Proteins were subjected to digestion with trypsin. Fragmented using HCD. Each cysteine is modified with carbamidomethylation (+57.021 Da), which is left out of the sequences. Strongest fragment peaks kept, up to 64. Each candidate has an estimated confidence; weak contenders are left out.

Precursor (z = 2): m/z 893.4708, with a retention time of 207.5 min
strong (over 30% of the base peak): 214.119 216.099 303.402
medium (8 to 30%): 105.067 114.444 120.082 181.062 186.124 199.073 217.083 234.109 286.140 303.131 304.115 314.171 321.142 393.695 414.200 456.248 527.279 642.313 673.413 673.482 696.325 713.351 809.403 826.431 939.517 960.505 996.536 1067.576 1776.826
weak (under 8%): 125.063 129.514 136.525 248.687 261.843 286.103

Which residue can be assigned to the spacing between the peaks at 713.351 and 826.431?
The observed gap, 113.080, agrees with the residue mass of leucine or isoleucine (L/I), 113.084.

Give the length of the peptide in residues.
It has 18 residues.

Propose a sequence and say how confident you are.
1. NVLEADALLGAIDGISQS (confidence 99%)

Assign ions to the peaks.
a2+ (186.124); b2+ (214.119); y2-H2O+ (216.099); y2-NH3+ (217.083); y2+ (234.109); int IDG (286.140); y3-H2O+ (303.131); y3-NH3+ (304.115); int LEA (314.171); y3+ (321.142); b4+ (456.248); b5+ (527.279); b6+ (642.313); b7-NH3+ (696.325); b7+ (713.351); b8-NH3+ (809.403); b8+ (826.431); b9+ (939.517); y10+ (960.505); b10+ (996.536); b11+ (1067.576)